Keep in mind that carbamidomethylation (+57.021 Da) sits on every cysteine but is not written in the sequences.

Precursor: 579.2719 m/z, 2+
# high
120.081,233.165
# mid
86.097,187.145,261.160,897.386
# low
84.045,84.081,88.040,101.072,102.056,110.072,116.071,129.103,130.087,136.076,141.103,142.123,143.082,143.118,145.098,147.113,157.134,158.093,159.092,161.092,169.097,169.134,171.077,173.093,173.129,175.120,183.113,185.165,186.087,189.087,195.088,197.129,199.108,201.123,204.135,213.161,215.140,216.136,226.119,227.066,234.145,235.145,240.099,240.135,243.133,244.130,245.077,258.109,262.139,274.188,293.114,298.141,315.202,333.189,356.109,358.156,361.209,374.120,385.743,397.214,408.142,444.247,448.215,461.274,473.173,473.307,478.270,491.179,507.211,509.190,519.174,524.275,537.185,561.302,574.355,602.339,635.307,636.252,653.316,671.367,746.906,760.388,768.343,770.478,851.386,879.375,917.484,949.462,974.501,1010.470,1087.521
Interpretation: FLEDEYVS[Formyl]K, 0.90
Modifications: formylation on S8
Chemical formula: C53H76N10O19
Calculated monoisotopic mass: 1156.5288 Da
Precursor mass error: +0.4 ppm
Bond coverage: 8 of 8
Residues the ladder does not order: none
Peak labels: 84.045 = imm(E-H2O), 84.081 = imm(K-NH3), 86.097 = imm(L/I), 88.040 = imm(D), 102.056 = imm(E), 120.081 = imm(F), 129.103 = y1-H2O, 130.087 = y1-NH3, 136.076 = imm(Y), 147.113 = y1, 215.140 = int(LE-CO), 227.066 = int(ED-H2O), 233.165 = a2, 243.133 = int(LE), 244.130 = y2-H2O, 245.077 = int(ED), 261.160 = b2, 262.139 = y2, 293.114 = int(EY), 356.109 = int(EDE-H2O), 361.209 = y3, 374.120 = int(EDE), 408.142 = int(DEY), 507.211 = int(DEYV), 524.275 = y4, 537.185 = int(EDEY), 635.307 = y5-H2O, 653.316 = y5, 768.343 = y6, 879.375 = y7-H2O, 897.386 = y7, 1010.470 = y8

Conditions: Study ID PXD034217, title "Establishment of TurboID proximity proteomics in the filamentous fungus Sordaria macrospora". Sample organism: Sordaria macrospora. Enzymatic digestion was performed using trypsin. The spectra were recorded on Q Exactive HF. Fragments with a clear isotope pattern were recalculated as singly charged ions.